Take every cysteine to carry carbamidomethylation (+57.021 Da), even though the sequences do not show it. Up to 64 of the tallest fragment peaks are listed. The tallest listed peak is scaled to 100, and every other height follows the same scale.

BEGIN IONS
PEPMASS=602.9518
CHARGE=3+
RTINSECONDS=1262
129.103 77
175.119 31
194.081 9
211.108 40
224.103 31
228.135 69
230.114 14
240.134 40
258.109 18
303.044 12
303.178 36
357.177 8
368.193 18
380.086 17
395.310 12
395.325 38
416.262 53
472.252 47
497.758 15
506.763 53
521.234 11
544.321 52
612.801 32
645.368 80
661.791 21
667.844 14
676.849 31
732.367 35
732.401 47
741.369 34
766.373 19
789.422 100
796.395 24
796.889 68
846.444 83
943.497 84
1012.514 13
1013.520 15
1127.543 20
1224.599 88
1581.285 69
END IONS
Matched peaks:
- y1, 175.119
- y2, 303.178
- y3, 416.262
- y4, 544.321
- y5, 645.368
- y6, 732.401
- y7, 789.422
- y8, 846.444
- y9, 943.497
- y9++, 472.252
- y12++, 661.791
- b2, 228.135
- b3, 357.177
- y10-H3PO4, 1012.514
- y10-H3PO4++, 506.763
- y11-H3PO4, 1127.543
- y12-H3PO4, 1224.599
- y12-H3PO4++, 612.801
- y13-H3PO4++, 676.849
- y14-H3PO4++, 741.369
- b2-NH3, 211.108
- b7-H3PO4, 766.373
- int. TQ, 230.114
- int. QE, 258.109
- int. PDS[Phospho], 380.086
- y10-H3PO4 isotope, 1013.520
Suggested sequence: VQEKPDS[Phospho]PGGSTQIQR, probability 0.99
Mods: phosphorylation on S7
Chemical formula: C71H120N23O30P
Matched intensity: 70%
Bonds covered: 12 of 15
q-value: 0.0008
Organism: Homo sapiens
Order not fixed by the main ion series: V1-Q2, P5-S7

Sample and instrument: Material from Homo sapiens was analysed. HA-RelA U2OS lysates; anti-HA magnetic bead IP, RapiGest elution, trypsin digestion, TiO2 phosphopeptide enrichment; nanoLC C18 80 min gradient on Q Exactive HF, DDA top 10. Proteolytic enzyme: trypsin. The measurements used Q Exactive HF as the mass spectrometer and HCD for fragmentation.